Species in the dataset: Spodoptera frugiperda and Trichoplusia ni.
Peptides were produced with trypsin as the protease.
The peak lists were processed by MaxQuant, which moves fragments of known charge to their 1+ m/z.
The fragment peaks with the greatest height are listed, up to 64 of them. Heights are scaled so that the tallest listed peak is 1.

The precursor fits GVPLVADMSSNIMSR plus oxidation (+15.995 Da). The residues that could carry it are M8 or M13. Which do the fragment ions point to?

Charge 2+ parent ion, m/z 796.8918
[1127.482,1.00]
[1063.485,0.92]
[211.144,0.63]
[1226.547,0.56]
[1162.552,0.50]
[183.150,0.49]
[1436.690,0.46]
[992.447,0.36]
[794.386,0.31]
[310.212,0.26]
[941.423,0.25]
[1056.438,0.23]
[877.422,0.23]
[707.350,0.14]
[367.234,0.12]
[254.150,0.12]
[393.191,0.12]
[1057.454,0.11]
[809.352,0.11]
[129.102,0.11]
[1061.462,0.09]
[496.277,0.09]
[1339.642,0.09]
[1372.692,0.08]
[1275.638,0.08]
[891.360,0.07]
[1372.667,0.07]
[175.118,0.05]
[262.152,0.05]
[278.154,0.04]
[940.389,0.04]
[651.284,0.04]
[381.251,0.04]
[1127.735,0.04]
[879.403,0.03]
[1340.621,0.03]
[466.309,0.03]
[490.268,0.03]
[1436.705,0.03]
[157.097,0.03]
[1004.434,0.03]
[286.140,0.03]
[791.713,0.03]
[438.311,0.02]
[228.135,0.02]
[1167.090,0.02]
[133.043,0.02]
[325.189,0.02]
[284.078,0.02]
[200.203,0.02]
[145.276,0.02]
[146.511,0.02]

y3 at 393.191, y6 at 707.350 and y7 at 794.386: consistent with M8, not with M13. The position is M8, as in GVPLVADM(+15.99)SSNIMSR.

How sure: 99%
Peak annotations: 175.12 (y1); 262.15 (y2); 393.19 (y3); 707.35 (y6); 794.39 (y7); 941.42 (y8); 1056.44 (y9); 1127.48 (y10); 1226.55 (y11); 1339.64 (y12); 1436.69 (y13); 157.10 (b2); 254.15 (b3); 367.23 (b4); 466.31 (b5); 877.42 (y8-64); 992.45 (y9-64); 1063.49 (y10-64); 1162.55 (y11-64); 1275.64 (y12-64); 1372.69 (y13-64); 129.10 (a2); 438.31 (a5); 183.15 (internal PL-28); 211.14 (internal PL); 228.14 (internal NI); 286.14 (internal VAD); 310.21 (internal VPL); 381.25 (internal PLVA); 496.28 (internal PLVAD)